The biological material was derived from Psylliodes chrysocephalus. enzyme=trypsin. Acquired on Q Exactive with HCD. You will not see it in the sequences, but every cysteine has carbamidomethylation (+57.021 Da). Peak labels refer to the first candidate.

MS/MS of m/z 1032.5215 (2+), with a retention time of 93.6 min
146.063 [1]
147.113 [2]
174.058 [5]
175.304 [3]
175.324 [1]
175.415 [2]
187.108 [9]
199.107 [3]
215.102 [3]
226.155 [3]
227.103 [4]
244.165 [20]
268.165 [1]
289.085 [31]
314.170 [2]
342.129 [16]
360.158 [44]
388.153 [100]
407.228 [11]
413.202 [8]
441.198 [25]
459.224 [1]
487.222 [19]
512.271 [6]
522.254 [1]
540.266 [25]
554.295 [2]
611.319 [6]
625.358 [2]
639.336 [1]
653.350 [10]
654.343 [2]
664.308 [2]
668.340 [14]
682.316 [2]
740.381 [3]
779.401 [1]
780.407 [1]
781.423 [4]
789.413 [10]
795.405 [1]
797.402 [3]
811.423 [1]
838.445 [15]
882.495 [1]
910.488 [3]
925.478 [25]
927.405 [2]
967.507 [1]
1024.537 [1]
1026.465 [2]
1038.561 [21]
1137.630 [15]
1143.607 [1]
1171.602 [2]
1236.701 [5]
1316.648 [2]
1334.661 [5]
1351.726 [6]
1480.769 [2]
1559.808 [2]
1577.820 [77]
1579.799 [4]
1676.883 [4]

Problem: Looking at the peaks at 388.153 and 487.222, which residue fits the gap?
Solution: Subtraction gives 99.069, which matches the residue mass of valine (V) (99.068).

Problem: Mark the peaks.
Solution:
- y1 +K, 147.113
- y2 +P, 244.165
- y3 +Y, 407.228
- y4 +F, 554.295
- y5 +G, 611.319
- y6 +G, 668.340
- y7 +I, 781.423
- y8 +G, 838.445
- y9 +S, 925.478
- y10 +I, 1038.561
- y11 +V, 1137.630
- y12 +V, 1236.701
- y13 +D, 1351.726
- y14 +E, 1480.769
- y15 +P, 1577.820
- y15²⁺, 789.413
- y16 +V, 1676.883
- b1 +(+42.01)-M, 174.058
- b2 +D, 289.085
- b3 +V, 388.153
- b4 +V, 487.222
- b8, 927.405
- y2-H2O, 226.155
- y15-H2O, 1559.808
- y15-H2O²⁺, 780.407
- a1, 146.063
- a3, 360.158
- a4, 459.224
- int. DV-CO, 187.108
- int. PE-CO, 199.107
- int. DV, 215.102
- int. PE, 227.103
- int. DVV, 314.170
- int. PED, 342.129
- int. VPED, 441.198
- int. PEDVV, 540.266
- int. PEDVVI, 653.350

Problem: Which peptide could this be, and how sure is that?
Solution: (+42.01)-MDVVPEDVVISGIGGFYPK - near certain